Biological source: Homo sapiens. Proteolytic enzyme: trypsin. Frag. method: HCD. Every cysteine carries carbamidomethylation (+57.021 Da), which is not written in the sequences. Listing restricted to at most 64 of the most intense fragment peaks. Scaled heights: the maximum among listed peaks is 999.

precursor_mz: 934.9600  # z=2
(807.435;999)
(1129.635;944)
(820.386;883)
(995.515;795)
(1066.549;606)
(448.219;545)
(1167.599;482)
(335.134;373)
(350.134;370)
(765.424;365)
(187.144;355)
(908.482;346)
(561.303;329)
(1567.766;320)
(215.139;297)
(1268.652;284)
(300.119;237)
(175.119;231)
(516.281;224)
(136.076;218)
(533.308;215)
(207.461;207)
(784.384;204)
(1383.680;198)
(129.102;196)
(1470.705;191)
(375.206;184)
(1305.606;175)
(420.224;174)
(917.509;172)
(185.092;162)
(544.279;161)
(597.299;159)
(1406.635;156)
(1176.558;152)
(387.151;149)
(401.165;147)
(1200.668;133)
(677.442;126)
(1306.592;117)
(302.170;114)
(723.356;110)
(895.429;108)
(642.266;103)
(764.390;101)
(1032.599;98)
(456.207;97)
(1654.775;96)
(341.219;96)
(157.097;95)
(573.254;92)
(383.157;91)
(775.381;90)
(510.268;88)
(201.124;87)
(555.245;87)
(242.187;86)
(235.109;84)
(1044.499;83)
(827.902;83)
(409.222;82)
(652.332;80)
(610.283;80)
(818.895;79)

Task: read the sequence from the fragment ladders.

The precursor m/z of 934.9600 at charge 2+ translates to a neutral mass of 1867.905 Da.

y series, reading in from the C-terminus, initial value water plus a proton (19.018):
y1 175.119: +156.101 = R
y3 409.222: +234.103 = a gap that may be A + Y, or F + S, or H + P (this step gives no order)
y4 510.268: +101.046 = T
y5 597.299: +87.031 = S
y7 807.435: +210.136 = a gap that may be L/I + P (this step gives no order)
y8 908.482: +101.047 = T
y9 995.515: +87.033 = S
y10 1066.549: +71.034 = A
y11 1167.599: +101.050 = T
y12 1268.652: +101.053 = T
y13 1383.680: +115.028 = D
y14 1470.705: +87.025 = S
y15 1567.766: +97.061 = P
Going from the last y ion to the whole peptide (MH+): 301.15 = residues not identified by this step

In the b series, reading runs from the N-terminus and begins at a proton (1.007):
b2 215.139: +214.132 = a gap that may be L/I + T (this step gives no order)
b3 302.170: +87.031 = S

Reading, N- to C-terminus: [214.132]SPSDTTAST[210.136]ST[234.103]R (unresolved stretches are given as masses).

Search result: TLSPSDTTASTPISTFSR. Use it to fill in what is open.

TL accounts for the 214.132 gap (calc. 214.132).
PI accounts for the 210.136 gap (calc. 210.137).
FS accounts for the 234.103 gap (calc. 234.100).
Total: 1867.916 Da calculated, 1867.905 Da from the precursor.

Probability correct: 0.99
Peak assignments: [(807.435, "y7"), (995.515, "y9"), (1066.549, "y10"), (1167.599, "y11"), (187.144, "a2"), (908.482, "y8"), (1567.766, "y15"), (215.139, "b2"), (1268.652, "y12"), (300.119, "PSD internal"), (175.119, "y1"), (784.384, "y15^2+"), (1383.680, "y13"), (1470.705, "y14"), (185.092, "SP internal"), (597.299, "y5"), (387.151, "SPSD internal"), (401.165, "PSDT internal"), (302.170, "b3"), (1654.775, "y16"), (157.097, "SP-CO internal"), (573.254, "PSDTTA internal"), (775.381, "y15-H2O^2+"), (510.268, "y4"), (201.124, "LS internal"), (235.109, "FS internal"), (827.902, "y16^2+"), (409.222, "y3"), (818.895, "y16-H2O^2+")]